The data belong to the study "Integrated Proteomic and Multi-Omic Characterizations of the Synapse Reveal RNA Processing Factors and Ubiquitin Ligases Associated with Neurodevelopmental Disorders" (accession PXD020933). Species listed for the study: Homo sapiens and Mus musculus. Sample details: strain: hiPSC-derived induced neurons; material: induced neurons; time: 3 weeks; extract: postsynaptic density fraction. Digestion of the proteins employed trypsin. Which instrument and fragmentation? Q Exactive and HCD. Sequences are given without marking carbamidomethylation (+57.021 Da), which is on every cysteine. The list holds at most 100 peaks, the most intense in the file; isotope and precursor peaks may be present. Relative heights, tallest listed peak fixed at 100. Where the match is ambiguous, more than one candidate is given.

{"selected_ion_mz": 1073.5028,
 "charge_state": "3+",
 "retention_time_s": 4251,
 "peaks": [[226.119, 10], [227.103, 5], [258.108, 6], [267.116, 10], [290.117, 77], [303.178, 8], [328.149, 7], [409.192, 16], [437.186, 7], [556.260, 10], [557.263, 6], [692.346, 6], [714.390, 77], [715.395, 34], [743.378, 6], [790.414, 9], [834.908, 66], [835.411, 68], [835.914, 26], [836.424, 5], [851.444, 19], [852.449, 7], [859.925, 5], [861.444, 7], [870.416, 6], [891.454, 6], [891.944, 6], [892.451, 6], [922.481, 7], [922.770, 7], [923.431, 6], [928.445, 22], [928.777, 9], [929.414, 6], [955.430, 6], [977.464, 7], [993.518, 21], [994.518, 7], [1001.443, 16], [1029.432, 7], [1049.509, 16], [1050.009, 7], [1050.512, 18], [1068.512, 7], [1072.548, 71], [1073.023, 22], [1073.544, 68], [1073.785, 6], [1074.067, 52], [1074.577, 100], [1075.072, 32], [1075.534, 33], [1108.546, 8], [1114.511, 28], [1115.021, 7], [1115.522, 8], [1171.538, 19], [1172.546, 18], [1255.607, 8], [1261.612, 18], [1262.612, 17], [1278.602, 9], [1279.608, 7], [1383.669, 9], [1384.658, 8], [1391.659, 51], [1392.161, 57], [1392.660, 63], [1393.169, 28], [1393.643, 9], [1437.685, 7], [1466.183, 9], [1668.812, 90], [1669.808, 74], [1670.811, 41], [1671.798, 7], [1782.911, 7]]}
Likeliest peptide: AAM[+15.9949]FPETLDEGMQIPSTQFDAAHPTNVQR
Assignment confidence: high, 99%
Alternatives: none
PTMs: oxidation on M3 | Intensity explained: 59% | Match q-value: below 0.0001 | Precursor neutral mass: 3217.487 Da
Annotated peaks:
mz,ion
226.119,b3-CH4SO
227.103,int(PE)
258.108,int(DAA)
290.117,b3
303.178,y2
328.149,int(PET)
409.192,a4
437.186,b4
556.260,int(PETLD)
557.263,int(PETLD) iso1
692.346,y12^2
714.390,y6
715.395,y6 iso1
834.908,y15^2
835.411,y15^2 iso1
835.914,y15^2 iso2
851.444,y7
852.449,y7 iso1
891.454,y16^2
922.481,y8
928.445,b9-CH4SO
993.518,y9
994.518,y9 iso1
1049.509,y19^2
1050.009,y19^2 iso1
1108.546,y10
1171.538,y21^2
1255.607,y11
1278.602,y23^2
1383.669,y12
1391.659,y25^2
1392.161,y25^2 iso1
1392.660,y25^2 iso2
1393.169,y25^2 iso3
1668.812,y15
1669.808,y15 iso1
1670.811,y15 iso2